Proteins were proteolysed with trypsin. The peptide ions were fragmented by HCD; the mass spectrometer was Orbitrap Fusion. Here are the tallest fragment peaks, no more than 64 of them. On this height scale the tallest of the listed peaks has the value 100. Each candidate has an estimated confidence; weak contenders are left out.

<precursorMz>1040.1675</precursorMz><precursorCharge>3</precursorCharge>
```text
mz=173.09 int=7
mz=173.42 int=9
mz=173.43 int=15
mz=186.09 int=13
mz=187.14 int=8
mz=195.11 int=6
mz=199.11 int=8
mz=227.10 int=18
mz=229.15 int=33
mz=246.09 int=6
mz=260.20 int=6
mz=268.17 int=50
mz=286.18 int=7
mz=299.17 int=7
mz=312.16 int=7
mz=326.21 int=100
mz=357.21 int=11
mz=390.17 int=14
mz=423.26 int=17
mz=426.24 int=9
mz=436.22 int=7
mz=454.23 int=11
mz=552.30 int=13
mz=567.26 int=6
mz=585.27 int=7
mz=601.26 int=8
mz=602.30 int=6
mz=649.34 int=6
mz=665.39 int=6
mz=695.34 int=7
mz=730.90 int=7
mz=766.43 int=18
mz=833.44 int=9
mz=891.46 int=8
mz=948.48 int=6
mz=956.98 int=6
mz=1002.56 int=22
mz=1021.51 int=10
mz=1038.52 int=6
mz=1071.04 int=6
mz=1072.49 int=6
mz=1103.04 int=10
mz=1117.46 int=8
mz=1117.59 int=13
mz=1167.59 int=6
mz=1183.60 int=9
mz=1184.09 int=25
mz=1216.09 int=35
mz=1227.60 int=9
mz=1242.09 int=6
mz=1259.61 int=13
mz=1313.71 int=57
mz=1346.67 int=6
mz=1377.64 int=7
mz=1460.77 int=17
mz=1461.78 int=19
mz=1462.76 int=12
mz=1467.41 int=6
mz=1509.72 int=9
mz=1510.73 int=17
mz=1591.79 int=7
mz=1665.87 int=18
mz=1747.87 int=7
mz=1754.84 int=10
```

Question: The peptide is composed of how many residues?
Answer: The peptide is 28 residues long.

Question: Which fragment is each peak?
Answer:
* 260.20 = y2
* 423.26 = y3
* 552.30 = y4
* 665.39 = y5
* 766.43 = y6
* 1002.56 = y8
* 1117.59 = y9
* 1313.71 = y11
* 1460.77 = y12
* 730.90 = y12^2
* 956.98 = y16^2
* 173.09 = b2
* 286.18 = b3
* 357.21 = b4
* 602.30 = b6
* 268.17 = b3-H2O
* 454.23 = b5-NH3
* 585.27 = b6-NH3
* 299.17 = internal-IAN
* 312.16 = internal-PVD
* 390.17 = internal-PEY
* 649.34 = internal-PVDHVT
* 1461.78 = y12 isotope

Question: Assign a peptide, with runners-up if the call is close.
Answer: ATIANMSPEYGATM(+15.99)GFFPVDHVTLEYLK
Confidence: very high, 99%
Lower-ranked matches: nothing close

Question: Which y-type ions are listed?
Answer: y2, y3, y4, y5, y6, y8, y9, y11, y12 and y16.